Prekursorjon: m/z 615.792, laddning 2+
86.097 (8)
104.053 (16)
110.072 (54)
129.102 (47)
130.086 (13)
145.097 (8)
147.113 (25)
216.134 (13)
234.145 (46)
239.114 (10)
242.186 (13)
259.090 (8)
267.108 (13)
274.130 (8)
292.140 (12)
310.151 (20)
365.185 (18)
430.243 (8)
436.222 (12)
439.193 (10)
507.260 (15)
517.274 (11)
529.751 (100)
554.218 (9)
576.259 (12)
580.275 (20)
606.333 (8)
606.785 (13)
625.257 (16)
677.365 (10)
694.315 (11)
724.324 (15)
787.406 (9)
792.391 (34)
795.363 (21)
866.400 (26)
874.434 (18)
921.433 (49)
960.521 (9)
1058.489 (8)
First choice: ATHEDAVAAMSK [near certain, 99%]
Modified residues: none
Theoretical neutral mass: 1229.5710 Da
From protein: Heterogeneous nuclear ribonucleoprotein H (HNRNPH1, P31943)
Residues: 336-347
Taxon: Homo sapiens
Peak annotations: 104.053: Imm-M, 110.072: Imm-H, 129.102: y1-H2O, 130.086: y1-NH3, 145.097: a2, 147.113: y1, 216.134: y2-H2O, 234.145: y2, 239.114: internal-TH, 267.108: internal-HE, 292.140: b3-H2O, 310.151: b3, 365.185: y3, 436.222: y4, 439.193: b4, 507.260: y5, 529.751: y10^2, 554.218: b5, 580.275: y11^2, 606.333: y6, 606.785: p-H2O^2, 625.257: b6, 677.365: y7, 724.324: b7, 792.391: y8, 795.363: b8, 866.400: b9, 921.433: y9, 1058.489: y10

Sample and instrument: The sample was obtained from Homo sapiens. Experimental condition: material: lung tissue; clinical group: lung adenocarcinoma tumor; method: nanoLC-MS/MS, Q Exactive Plus, data-dependent, label-free. Fragmentation was done with HCD.